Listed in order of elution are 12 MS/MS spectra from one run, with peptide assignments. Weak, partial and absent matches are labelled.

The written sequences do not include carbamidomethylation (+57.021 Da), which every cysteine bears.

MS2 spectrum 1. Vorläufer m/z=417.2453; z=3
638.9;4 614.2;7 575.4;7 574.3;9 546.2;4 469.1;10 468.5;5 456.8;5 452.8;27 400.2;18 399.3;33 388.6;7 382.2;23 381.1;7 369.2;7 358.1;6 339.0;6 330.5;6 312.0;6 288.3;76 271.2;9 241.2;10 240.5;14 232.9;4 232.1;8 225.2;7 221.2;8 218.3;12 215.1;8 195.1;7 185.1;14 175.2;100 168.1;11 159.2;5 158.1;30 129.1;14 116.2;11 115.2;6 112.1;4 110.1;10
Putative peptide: no peptide assigned

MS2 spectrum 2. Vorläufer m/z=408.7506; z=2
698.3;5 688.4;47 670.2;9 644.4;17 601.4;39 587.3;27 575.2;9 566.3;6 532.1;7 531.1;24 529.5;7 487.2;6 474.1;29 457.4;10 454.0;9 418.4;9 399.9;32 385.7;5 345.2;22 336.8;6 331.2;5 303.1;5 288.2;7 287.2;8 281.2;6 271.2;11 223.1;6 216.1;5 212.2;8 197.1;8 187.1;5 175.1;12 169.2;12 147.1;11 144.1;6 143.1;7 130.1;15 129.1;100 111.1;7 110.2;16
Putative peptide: QSSILLR
Certainty: very low
Other possibilities: QSSLLIR (very low); KALSELR (very low)
Matched peaks for the leading candidate: y1 = 175.1; y5 = 601.4; y6 = 688.4; b2 = 216.1; b3 = 303.1; y2-17 = 271.2; p-18^2 = 399.9

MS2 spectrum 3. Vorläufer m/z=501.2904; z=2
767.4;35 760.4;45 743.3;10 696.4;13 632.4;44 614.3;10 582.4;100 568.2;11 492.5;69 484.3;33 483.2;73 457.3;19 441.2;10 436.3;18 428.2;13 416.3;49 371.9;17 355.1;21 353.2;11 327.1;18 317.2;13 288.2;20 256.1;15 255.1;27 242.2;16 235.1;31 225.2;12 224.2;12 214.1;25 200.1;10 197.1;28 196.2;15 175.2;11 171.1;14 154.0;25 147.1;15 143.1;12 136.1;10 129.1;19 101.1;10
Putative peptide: QLQTDLRK
Certainty: high
Other possibilities: none close
Precursor error: -0.3 ppm
Matched peaks: y1 = 147.1; y3 = 416.3; y5 = 632.4; y6 = 760.4; b2 = 242.2; y1-18 = 129.1; b2-18 = 224.2; b3-17 = 353.2; b5-18 = 568.2; a1 = 101.1; a2 = 214.1; b7^2 or y7-18^2 = 428.2; p-18^2 = 492.5

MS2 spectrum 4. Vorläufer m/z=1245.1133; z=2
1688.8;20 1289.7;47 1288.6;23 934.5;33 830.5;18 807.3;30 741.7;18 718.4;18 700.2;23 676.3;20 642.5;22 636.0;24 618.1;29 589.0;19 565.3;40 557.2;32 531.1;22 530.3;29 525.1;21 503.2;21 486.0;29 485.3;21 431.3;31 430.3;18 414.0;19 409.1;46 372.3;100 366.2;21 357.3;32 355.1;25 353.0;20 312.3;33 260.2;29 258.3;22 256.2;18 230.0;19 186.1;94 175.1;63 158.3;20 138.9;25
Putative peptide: NAGEIGEMKDGVPEGAQLQGPVHR
Certainty: fairly high
Other possibilities: none close
Precursor error: -0.3 ppm
Matched peaks: y1 = 175.1; y2 = 312.3; y5 = 565.3; y8 = 934.5; y12 = 1288.6; b2 = 186.1; b4 = 372.3; b5 = 485.3; y6-17 = 676.3; y12-18^2 = 636.0; b4-17 = 355.1

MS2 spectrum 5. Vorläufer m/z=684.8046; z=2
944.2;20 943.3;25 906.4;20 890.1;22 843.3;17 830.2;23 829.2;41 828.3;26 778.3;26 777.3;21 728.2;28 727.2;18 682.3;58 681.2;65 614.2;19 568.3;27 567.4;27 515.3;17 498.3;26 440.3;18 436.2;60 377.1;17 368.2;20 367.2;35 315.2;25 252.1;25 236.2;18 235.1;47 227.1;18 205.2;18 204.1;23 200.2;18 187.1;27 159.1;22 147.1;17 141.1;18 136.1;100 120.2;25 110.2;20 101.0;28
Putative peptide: no confident match

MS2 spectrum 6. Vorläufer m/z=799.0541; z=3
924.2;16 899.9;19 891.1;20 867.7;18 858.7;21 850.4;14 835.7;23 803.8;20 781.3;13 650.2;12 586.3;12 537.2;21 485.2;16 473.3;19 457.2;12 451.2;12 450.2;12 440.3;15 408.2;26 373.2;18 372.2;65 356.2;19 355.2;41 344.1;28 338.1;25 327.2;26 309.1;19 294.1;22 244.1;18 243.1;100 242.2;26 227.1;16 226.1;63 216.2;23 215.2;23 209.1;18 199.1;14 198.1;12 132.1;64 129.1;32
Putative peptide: NQELLQSQLTEKDSMIENM[+15.9949]K
Certainty: high
Other possibilities: none close
Precursor error: -0.1 ppm
Matched peaks: y2 = 294.1; y3 = 408.2; y4 = 537.2; y5 = 650.2; y6 = 781.3; y14^2 = 835.7; y15^2 = 899.9; b2 = 243.1; b3 = 372.2; b4 = 485.2; y1-18 = 129.1; b2-17 = 226.1; b3-17 = 355.2; a2 = 215.2; a3 = 344.1; a4 = 457.2; b3 iso1 = 373.2

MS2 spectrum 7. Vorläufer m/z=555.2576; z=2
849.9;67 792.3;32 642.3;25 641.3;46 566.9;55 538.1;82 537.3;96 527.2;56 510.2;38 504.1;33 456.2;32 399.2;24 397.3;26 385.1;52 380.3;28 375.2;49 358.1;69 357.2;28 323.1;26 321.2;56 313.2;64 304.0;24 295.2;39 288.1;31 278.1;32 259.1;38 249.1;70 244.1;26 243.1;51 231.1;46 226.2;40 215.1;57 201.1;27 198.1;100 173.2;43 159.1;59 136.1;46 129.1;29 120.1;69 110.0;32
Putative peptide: no peptide assigned

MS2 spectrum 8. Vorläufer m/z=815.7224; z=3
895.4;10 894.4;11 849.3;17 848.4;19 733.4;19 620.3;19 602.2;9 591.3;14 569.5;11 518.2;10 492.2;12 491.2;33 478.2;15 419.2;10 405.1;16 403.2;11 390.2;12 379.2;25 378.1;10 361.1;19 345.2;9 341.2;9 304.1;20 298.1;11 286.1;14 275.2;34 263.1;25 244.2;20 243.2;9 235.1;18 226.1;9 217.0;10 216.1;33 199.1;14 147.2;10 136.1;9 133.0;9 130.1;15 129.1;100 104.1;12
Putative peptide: SKYVLDGMVDTVCEDLETDKK
Certainty: high
Other possibilities: none close
Precursor error: +0.1 ppm
Matched peaks: y1 = 147.2; y2 = 275.2; y3 = 390.2; y4 = 491.2; y5 = 620.3; y6 = 733.4; y7 = 848.4; y9^2 = 569.5; y13^3 = 518.2; b2 = 216.1; b3 = 379.2; b4 = 478.2; b5 = 591.3; b8 = 894.4; y1-18 = 129.1; b2-17 = 199.1; b3-18 = 361.1; Imm-M = 104.1; Imm-Y = 136.1; y4 iso1 = 492.2

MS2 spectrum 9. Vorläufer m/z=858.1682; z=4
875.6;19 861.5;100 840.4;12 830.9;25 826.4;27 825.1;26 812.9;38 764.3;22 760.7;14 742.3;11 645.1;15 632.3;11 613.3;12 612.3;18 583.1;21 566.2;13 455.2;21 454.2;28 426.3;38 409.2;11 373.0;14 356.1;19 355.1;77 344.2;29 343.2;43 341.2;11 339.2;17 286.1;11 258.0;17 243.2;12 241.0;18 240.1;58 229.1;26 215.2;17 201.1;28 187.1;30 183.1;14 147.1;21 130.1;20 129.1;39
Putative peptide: EQDVEVLEPLKCELVSGESTGNCEDRLPVK
Certainty: fairly high
Other possibilities: none close
Precursor error: -0.1 ppm
Matched peaks: y1 = 147.1; y3 = 343.2; y5 = 612.3; y15^2 = 825.1; b2 = 258.0; b3 = 373.0; b3^2 = 187.1; y1-18 = 129.1; b2-18 = 240.1; b3-18 = 355.1; b4-18 = 454.2; b5-18 = 583.1; y2-17 or y4^2 = 229.1; b3-18 iso1 = 356.1

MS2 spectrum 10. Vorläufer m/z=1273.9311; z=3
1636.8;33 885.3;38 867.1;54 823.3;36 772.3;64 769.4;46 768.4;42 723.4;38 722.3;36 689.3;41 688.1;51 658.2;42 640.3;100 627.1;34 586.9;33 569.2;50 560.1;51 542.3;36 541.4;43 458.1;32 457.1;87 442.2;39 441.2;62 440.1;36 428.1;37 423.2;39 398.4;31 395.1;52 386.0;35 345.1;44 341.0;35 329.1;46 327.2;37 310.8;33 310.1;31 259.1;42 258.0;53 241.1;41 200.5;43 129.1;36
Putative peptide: QESLQAEVIPDPM[+15.9949]EGEQTWPTEEELSEAKDFLK
Certainty: low
Other possibilities: none close
Matched peaks: b2 = 258.0; b3 = 345.1; y1-18 = 129.1; b4-18 = 440.1; b8 or b16^2 = 885.3

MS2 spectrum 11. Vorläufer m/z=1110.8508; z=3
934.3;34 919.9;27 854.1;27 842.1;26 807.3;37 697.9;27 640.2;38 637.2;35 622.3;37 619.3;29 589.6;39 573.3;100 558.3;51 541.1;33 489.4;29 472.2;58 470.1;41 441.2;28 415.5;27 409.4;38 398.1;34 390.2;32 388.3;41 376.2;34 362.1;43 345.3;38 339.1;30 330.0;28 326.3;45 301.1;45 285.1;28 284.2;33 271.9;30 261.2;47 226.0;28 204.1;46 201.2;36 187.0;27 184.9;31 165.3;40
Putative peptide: unassigned

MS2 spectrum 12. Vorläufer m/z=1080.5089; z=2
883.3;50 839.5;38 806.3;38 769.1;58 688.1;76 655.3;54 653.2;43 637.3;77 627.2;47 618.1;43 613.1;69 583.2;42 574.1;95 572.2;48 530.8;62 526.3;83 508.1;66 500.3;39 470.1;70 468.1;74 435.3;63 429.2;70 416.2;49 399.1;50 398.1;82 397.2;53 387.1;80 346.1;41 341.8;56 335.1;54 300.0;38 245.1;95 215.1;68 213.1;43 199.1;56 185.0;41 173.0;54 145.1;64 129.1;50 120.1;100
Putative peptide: no peptide assigned

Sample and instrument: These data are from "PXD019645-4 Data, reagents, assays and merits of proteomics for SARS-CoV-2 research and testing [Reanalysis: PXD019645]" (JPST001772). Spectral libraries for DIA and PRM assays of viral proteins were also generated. Cell lysates digested, fractionated, analysed by LC-MS/MS on an Orbitrap Fusion Lumos. Peptides were generated by digestion with trypsin. Acquisition was done on Orbitrap Fusion Lumos. Fragments were measured at unit resolution, so match them within 0.5 m/z.